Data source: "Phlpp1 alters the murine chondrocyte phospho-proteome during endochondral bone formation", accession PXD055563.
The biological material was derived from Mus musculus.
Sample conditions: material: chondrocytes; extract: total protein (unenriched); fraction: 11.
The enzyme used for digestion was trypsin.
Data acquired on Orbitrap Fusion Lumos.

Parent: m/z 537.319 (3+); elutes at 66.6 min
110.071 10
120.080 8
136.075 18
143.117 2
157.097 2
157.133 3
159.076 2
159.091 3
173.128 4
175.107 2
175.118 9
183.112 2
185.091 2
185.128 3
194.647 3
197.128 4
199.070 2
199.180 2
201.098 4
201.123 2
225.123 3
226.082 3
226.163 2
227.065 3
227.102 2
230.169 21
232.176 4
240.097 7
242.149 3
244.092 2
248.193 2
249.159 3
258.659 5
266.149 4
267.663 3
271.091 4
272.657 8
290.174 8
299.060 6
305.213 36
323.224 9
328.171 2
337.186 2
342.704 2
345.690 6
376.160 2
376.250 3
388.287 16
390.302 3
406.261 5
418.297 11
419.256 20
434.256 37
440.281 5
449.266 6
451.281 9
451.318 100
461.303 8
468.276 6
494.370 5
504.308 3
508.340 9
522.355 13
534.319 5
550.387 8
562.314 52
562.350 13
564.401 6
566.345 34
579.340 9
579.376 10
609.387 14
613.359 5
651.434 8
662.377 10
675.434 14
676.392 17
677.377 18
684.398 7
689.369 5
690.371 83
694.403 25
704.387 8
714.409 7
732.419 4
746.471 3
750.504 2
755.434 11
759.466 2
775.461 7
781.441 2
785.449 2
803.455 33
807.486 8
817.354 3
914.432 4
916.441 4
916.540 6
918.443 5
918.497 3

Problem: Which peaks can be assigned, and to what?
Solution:
451.318 → y(1)
690.371 → b(3)
562.314 → b(2)
434.256 → b(1)
305.213 → cleaved tag
566.345 → y(2)
803.455 → b(4)
694.403 → y(3)
677.377 → y(3)-NH3
676.392 → y(3)-H2O
662.377 → a(3)
807.486 → y(4)
775.461 → a(4)
916.540 → b(5)
534.319 → a(2)
406.261 → a(1)
242.149 → internal-QL
244.092 → internal-QD
226.163 → y(1)++
785.449 → b(4)-H2O

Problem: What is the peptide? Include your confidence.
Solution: [TMTpro]-EQQLLQDK[TMTpro]
Est. probability: 99%

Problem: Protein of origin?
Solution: Arginine/serine-rich protein PNISR (Pnisr, A2AJT4), residues 432 to 439.

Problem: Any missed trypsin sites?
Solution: None.

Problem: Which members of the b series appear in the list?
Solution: b1, b2, b3, b4 and b5.

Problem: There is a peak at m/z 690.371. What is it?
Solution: The ion observed at m/z 690.371 is b(3). It represents the first 3 residues (EQQ), charge 1+.